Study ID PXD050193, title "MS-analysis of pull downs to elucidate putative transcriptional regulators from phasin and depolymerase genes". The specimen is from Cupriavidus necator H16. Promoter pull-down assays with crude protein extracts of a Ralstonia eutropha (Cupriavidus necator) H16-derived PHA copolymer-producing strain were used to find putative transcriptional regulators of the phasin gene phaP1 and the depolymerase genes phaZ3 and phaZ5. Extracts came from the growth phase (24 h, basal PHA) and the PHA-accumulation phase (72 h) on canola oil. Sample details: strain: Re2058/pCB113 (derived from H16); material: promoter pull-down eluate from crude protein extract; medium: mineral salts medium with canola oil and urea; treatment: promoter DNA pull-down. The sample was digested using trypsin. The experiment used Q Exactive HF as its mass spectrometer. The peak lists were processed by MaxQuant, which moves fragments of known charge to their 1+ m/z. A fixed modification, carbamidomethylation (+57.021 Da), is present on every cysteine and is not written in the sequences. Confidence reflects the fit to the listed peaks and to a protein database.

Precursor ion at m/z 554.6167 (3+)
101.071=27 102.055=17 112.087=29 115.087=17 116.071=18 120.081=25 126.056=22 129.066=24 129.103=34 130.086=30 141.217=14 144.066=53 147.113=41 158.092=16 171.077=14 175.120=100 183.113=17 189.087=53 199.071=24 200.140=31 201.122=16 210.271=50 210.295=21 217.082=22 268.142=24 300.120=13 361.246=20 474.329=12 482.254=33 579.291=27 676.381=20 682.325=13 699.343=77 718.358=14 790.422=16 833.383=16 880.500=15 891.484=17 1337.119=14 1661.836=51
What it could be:
1. QREVADLDREFQR: 90%
Mods: none
Theoretical neutral mass: 1660.8281 Da
Explained intensity: 43%
Protein: Hypothetical outer membrane protein (H16_A2046, Q0KA25)
Residues: 97-109
Taxon: Cupriavidus necator
Residues whose order the peaks leave open: Q1-D6, L7-R9, E10-Q12
Labelled peaks:
ion	m/z
y1	175.12
b6	699.34
p	1661.84
y7^2	482.25
imm R-17	112.09
y4	579.29
a1	101.07
imm F	120.08
b2-17	268.14
imm E	102.06
y6-17	833.38
y1-17	158.09
y5-17	718.36
b6-17	682.33